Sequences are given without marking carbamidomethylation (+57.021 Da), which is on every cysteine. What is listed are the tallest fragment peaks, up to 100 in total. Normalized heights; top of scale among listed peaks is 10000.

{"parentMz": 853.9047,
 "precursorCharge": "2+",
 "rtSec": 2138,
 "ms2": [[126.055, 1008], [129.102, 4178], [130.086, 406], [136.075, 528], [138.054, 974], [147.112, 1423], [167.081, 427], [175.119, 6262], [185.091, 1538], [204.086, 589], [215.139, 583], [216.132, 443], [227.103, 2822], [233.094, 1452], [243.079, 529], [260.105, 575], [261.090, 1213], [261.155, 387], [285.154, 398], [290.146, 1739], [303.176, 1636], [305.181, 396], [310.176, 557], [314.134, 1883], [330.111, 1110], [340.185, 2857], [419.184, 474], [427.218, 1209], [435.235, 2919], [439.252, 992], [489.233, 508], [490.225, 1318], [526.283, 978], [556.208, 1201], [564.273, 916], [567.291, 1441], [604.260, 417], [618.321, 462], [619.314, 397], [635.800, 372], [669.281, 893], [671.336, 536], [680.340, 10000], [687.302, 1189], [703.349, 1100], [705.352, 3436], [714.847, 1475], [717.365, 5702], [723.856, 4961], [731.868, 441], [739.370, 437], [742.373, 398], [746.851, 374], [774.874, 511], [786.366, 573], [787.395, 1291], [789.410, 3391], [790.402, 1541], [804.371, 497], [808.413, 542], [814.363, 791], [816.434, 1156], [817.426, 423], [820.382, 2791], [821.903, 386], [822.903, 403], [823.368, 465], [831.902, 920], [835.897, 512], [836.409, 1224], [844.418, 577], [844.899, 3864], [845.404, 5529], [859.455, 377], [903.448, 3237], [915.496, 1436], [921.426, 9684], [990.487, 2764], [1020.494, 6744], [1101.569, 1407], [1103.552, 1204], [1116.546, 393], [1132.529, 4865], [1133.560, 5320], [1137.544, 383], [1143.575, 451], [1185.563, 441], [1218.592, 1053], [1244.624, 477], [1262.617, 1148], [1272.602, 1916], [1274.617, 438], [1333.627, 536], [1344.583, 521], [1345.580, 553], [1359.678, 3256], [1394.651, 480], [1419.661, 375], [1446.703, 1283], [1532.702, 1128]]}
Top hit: EMSPELVTDSKAEDR [highly likely]
Formula: C69H115N19O29S | Calculated mass: 1705.7829 Da | Mass error: +7.0 ppm | Explained intensity: 54% | Bond coverage: 13 of 14 | Precursor neutral mass: 1705.795 Da | Order taken from the database: E1-M2
Explained peaks: 167.081: int. SP-H2O | 175.119: y1 | 185.091: int. SP | 216.132: int. SK | 227.103: int. PE | 233.094: a2 | 243.079: b2-H2O | 261.090: b2 | 290.146: y2 | 314.134: int. SPE | 330.111: b3-H2O | 340.185: int. PEL | 419.184: y3 | 427.218: int. SPEL | 439.252: int. PELV | 490.225: y4 | 556.208: b5-H2O | 567.291: y10^2+ | 618.321: y5 | 635.800: b12-H2O^2+ | 671.336: y12-H2O^2+ | 680.340: y12^2+ | 687.302: b6 | 705.352: y6 | 714.847: y13-H2O^2+ | 723.856: y13^2+ | 786.366: b7 | 820.382: y7 | 844.899: prec-H2O^2+ | 845.404: prec-H2O^2+ 13C | 921.426: y8 | 1020.494: y9 | 1116.546: y10-NH3 | 1262.617: y11 | 1359.678: y12 | 1446.703: y13

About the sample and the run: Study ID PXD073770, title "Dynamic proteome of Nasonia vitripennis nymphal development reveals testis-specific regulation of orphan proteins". The sample is from Nasonia vitripennis. Proteolysis: trypsin. MS used: Q Exactive HF.